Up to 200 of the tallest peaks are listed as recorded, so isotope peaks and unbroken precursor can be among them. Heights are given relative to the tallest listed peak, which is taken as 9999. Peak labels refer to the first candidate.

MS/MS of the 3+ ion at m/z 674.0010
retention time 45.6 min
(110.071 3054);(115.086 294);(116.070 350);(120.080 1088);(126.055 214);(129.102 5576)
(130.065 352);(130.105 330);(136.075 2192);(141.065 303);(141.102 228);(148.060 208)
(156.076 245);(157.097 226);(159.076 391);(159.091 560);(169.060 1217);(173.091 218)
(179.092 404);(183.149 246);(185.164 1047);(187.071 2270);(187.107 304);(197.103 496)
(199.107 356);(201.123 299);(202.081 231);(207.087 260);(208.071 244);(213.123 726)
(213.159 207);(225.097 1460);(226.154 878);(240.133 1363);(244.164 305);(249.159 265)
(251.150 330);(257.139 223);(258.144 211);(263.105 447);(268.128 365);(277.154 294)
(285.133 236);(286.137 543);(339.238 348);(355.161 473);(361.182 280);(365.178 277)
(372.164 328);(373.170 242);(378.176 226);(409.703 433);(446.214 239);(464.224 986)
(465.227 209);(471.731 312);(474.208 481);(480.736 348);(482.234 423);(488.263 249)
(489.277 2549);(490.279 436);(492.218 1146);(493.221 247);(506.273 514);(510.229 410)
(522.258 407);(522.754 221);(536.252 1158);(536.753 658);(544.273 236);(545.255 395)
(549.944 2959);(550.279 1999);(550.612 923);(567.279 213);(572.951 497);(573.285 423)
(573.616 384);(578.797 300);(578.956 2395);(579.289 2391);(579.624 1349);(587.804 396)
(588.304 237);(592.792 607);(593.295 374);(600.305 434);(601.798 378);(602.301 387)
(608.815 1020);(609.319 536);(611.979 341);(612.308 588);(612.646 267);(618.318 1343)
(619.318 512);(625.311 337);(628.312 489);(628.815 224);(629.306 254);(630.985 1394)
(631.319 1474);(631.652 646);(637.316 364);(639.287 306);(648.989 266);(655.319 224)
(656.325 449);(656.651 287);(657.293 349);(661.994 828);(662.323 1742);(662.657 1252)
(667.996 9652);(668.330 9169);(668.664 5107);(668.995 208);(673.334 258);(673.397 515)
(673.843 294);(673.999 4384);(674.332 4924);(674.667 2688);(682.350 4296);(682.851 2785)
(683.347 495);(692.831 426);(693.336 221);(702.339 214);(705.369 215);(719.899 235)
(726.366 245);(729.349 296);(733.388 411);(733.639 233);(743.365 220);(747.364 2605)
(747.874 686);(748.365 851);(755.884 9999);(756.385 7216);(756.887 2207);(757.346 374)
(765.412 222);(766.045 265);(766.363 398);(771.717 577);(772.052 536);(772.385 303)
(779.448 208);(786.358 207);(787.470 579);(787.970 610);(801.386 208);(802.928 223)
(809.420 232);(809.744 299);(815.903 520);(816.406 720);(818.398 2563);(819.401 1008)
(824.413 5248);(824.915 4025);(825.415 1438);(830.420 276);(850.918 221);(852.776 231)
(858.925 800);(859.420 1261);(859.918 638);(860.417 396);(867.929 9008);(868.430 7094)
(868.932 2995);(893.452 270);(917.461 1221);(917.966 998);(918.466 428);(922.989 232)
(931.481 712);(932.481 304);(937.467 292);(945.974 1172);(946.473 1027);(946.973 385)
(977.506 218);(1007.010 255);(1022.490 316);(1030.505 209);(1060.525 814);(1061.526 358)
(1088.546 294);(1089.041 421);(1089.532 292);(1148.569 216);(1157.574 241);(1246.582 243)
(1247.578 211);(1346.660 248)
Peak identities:
- y3 +REG, 361.18
- y4 +K, 489.28
- y5 +E, 618.32
- y6 +E, 747.36
- y7 +A, 818.40
- y7²⁺, 409.70
- y8 +L, 931.48
- y9 +E, 1060.53
- y10²⁺ +R, 608.82
- y11²⁺ +F, 682.35
- y12²⁺ +F, 755.88
- y13²⁺ +H, 824.41
- y14²⁺ +S, 867.93
- y14³⁺, 578.96
- y15²⁺ +V, 917.46
- y15³⁺, 611.98
- y16²⁺ +G, 945.97
- y16³⁺, 630.99
- b2 +EG, 187.07
- b3 +V, 286.14
- b5 +SH, 510.23
- b6 +F, 657.29
- b8²⁺ +FR, 480.74
- b9²⁺ +E, 545.26
- b10²⁺ +L, 601.80
- b11²⁺ +A, 637.32
- b13²⁺ +EE, 766.36
- y5-H2O, 600.31
- y6-H2O, 729.35
- y6-H2O²⁺, 365.18
- y11-NH3, 1346.66
- y13-NH3²⁺, 815.90
- y14-H2O²⁺, 858.93
- y14-NH3²⁺, 859.42
- y16-NH3²⁺, 937.47
- b2-H2O, 169.06
- b3-H2O, 268.13
- b4-H2O, 355.16
- b5-H2O, 492.22
- b6-H2O, 639.29
- b7-H2O, 786.36
- b8-H2O²⁺, 471.73
- b9-H2O²⁺, 536.25
- b10-H2O²⁺, 592.79
- b11-H2O²⁺, 628.31
- b12-H2O²⁺, 692.83
- a2, 159.08
- a5, 482.23
- a6, 629.31
- precursor-H2O³⁺, 668.00
- precursor³⁺, 674.00
- internal GV-CO, 129.10
- internal GV, 157.10
- internal VS, 187.11
- internal SH-CO, 197.10
- internal SH-H2O, 207.09
- internal SH, 225.10
- internal EK-H2O, 240.13
- internal HF-CO, 257.14
- internal EK, 258.14
- internal HF, 285.13
- internal SHF, 372.16
- internal HFFR, 588.30
- immonium H, 110.07
- immonium F, 120.08
- internal GV-CO 13C, 130.11
- y4 13C, 490.28
- b5-H2O 13C, 493.22
- b9-H2O²⁺ 13C, 536.75
- y14³⁺ 13C, 579.29
- y14³⁺ 13C2, 579.62
- b10-H2O²⁺ 13C, 593.30
- b10²⁺ 13C, 602.30
- y10²⁺ 13C, 609.32
- y15³⁺ 13C, 612.31
- y15³⁺ 13C2, 612.65
- y5 13C, 619.32
- b11-H2O²⁺ 13C, 628.82
- y16³⁺ 13C, 631.32
- y16³⁺ 13C2, 631.65
- precursor-H2O³⁺ 13C, 668.33
- precursor-H2O³⁺ 13C2, 668.66
- precursor-H2O³⁺ 13C3, 669.00
- precursor³⁺ 13C, 674.33
- precursor³⁺ 13C2, 674.67
- y11²⁺ 13C, 682.85
- y11²⁺ 13C2, 683.35
- b12-H2O²⁺ 13C, 693.34
- y6 13C, 748.37
- y12²⁺ 13C, 756.39
- y12²⁺ 13C2, 756.89
- y13-NH3²⁺ 13C, 816.41
- y7 13C, 819.40
- y13²⁺ 13C, 824.92
- y13²⁺ 13C2, 825.42
- y14-NH3²⁺ 13C, 859.92
- y14-NH3²⁺ 13C2, 860.42
- y14²⁺ 13C, 868.43
- y14²⁺ 13C2, 868.93
- y15²⁺ 13C, 917.97
- y15²⁺ 13C2, 918.47
- y8 13C, 932.48
- y16²⁺ 13C, 946.47
- y16²⁺ 13C2, 946.97
- y9 13C, 1061.53
Possible peptides: {"EGVSHFFRELAEEKREG": "very high"}
PTMs: none
Share of listed intensity explained: 80%
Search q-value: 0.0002
Protein: Ferritin light chain (FTL, P02792)
Residues: 46-62
Protein's organism: Homo sapiens
Stretches of unproven order: R15-G17

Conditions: The sample was taken from Homo sapiens. The sample: material: tumor tissue; clinical group: clear cell renal cell carcinoma; extract: HLA class II peptides (Tü39 and L243 immunoprecipitation). Digestion protocol: none (no protease). Fragmentation by HCD; spectra measured on LTQ Orbitrap.